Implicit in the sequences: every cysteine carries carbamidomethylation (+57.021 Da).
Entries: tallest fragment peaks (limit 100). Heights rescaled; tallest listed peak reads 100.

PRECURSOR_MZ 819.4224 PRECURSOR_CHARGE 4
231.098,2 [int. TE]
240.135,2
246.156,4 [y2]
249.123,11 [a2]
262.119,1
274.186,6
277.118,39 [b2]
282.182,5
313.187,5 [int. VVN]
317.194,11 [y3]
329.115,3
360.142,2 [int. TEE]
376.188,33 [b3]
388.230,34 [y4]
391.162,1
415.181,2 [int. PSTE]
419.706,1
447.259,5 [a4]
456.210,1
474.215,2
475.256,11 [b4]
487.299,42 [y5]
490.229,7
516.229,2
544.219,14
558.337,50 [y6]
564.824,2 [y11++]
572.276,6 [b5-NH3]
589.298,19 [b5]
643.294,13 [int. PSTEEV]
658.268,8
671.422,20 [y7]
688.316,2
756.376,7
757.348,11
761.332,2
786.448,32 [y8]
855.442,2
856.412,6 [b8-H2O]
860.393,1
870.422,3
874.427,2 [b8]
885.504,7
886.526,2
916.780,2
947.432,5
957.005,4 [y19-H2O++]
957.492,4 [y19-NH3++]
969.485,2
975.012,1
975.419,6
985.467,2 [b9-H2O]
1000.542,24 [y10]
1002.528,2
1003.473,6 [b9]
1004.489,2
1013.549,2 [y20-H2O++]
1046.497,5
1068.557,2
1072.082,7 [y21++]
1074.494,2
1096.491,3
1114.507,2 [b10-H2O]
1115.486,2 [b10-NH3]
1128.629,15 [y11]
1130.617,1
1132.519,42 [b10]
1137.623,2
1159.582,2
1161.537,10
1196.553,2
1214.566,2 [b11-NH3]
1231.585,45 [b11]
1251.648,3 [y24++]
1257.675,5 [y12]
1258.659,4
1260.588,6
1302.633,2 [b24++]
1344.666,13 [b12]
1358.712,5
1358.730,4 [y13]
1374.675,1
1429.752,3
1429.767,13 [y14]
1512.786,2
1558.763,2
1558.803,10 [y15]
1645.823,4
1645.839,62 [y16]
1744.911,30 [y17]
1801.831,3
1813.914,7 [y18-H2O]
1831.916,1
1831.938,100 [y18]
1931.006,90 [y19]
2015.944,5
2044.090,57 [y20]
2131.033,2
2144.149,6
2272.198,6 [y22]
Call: FEVVNPSTEEVIVSVSEATEKDVDIAVAAAR (99%)
PTMs: none | Molecular formula: C142H232N36O52 | Share of listed intensity explained: 83% | Bond coverage: 26 of 30 | Order not fixed by the main ion series: F1-E2, P6-S7, D22-V23, A30-R31

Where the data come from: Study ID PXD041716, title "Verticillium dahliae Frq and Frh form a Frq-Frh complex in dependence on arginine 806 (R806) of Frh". The sample was taken from Verticillium dahliae JR2. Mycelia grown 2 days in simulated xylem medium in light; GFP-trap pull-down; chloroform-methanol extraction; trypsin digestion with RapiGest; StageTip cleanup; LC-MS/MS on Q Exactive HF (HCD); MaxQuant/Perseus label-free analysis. Proteins were proteolysed with trypsin. The instrument used was Q Exactive HF. Processing: isotope clusters collapsed and converted to charge 1; other peaks left as measured.